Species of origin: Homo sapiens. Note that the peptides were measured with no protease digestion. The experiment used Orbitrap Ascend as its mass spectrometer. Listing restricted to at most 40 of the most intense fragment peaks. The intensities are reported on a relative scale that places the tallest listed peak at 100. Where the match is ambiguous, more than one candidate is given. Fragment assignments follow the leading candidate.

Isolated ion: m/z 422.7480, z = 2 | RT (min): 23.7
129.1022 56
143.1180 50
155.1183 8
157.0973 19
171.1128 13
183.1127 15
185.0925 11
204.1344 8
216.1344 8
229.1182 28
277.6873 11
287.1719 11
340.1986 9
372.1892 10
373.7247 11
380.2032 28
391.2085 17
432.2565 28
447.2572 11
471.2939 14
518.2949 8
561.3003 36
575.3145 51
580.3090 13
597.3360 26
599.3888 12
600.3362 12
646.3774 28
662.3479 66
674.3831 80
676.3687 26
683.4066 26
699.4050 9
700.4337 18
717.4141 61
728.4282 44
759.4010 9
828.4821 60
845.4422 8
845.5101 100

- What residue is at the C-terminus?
  Lysine, K.

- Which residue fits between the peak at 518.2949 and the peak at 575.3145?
  The interval measures 57.0196 and matches glycine (G), residue mass 57.0215.

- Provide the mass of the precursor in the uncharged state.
  First m/z − 1.00728, then × 2: 843.481 Da.

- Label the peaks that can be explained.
  y2 +GK (204.1344), y5 +SGV (447.2572), y6 +A (518.2949), y7 +G (575.3145), y8 +V (674.3831), b2 +AV (171.1128), y1-H2O (129.1022), a2 (143.1180)

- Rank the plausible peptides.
  AVVGASGVGK
Conf.: high
Also possible: none